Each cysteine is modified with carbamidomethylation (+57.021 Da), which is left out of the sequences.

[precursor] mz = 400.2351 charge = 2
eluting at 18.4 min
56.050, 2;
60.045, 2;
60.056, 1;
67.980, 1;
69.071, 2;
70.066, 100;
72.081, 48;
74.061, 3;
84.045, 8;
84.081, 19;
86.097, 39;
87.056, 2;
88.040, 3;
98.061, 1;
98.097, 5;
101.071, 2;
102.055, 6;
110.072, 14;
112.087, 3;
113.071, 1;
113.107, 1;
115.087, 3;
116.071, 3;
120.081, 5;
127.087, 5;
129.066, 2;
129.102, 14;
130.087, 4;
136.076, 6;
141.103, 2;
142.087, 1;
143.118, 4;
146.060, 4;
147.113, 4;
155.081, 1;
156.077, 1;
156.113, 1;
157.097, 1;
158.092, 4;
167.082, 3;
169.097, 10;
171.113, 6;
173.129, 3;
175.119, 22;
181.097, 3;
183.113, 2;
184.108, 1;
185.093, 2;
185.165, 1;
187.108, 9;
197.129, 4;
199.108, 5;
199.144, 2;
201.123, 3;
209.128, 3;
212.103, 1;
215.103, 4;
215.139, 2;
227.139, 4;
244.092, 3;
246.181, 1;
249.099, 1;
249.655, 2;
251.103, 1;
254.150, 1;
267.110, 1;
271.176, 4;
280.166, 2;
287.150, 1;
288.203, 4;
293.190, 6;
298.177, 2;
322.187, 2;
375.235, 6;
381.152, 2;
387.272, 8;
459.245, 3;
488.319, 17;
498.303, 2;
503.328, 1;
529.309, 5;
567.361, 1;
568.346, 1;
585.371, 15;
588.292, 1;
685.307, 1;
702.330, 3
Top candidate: VDPSIIR (very weak) / VDPTVIR (very weak) / VDPTVLR (very weak)
Peak assignments, taking the likeliest candidate:
y1: 175.119
y2: 288.203
y4: 488.319
y5: 585.371
y5(2+): 293.190
b2: 215.103
y1-17: 158.092
y2-17: 271.176
y5-18: 567.361
y5-17: 568.346
a2: 187.108
int. PS-28: 157.097
int. PS-18: 167.082
int. SI-28: 173.129
int. SI-18: 183.113
int. PS: 185.093
int. SI: 201.123
int. PSI-18: 280.166
int. PSI: 298.177
Imm-S: 60.045
Imm-P: 70.066
Imm-V: 72.081
Imm-L/I: 86.097
Imm-D: 88.040
Imm-R-17: 112.087

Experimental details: The protease here was trypsin. Fragmentation mode: HCD.